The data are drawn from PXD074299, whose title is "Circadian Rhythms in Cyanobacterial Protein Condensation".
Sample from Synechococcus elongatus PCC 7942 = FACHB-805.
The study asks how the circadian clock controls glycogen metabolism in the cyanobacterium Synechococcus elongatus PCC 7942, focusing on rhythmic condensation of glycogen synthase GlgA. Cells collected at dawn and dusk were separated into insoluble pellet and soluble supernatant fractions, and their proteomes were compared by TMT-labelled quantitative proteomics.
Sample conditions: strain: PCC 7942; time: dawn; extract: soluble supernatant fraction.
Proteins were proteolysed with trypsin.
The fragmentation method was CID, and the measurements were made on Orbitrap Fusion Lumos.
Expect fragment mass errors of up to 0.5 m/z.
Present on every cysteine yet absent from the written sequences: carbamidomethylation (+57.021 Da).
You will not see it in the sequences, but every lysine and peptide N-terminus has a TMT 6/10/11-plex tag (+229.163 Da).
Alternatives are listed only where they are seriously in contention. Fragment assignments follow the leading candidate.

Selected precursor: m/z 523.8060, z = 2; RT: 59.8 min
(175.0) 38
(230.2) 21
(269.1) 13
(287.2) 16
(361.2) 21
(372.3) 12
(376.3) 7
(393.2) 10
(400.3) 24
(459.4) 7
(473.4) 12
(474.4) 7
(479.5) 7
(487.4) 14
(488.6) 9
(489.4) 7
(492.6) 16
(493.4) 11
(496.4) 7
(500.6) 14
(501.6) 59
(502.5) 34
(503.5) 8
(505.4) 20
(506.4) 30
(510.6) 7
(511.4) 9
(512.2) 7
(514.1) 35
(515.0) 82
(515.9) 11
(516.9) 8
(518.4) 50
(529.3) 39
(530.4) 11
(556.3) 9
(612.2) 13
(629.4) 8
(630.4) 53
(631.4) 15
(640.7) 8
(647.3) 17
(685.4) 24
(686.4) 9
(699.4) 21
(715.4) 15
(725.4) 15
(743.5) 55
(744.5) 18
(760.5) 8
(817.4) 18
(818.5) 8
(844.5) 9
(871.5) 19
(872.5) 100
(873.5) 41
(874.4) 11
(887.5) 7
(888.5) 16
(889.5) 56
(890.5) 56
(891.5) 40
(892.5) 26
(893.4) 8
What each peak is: y1 +R at 175.0; y4 +TIE at 518.4; y5 +E at 647.3; y6 +I at 760.5; b1 +G at 287.2; b2 +I at 400.3; b3 +E at 529.3; b4 +T at 630.4; b5 +I at 743.5; b6 +E at 872.5; b3-18 at 511.4; b5-18 at 725.4; a2 at 372.3; a5 at 715.4; a6 at 844.5; precursor-18^2 at 515.0; b3 iso1 at 530.4; b4 iso1 at 631.4; b5 iso1 at 744.5; b6 iso1 at 873.5
Possible identities:
- GIETIER (prob. 99%)
PTMs: only the fixed ones | Calculated mass: 1045.5971 Da | Error: +0.4 ppm | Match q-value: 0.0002 | Protein match: C-3 methyl transferase (Synpcc7942_0057, Q31S80) | Position in protein: 141-147 | Organism: Synechococcus elongatus | Observed mass: 1045.597 Da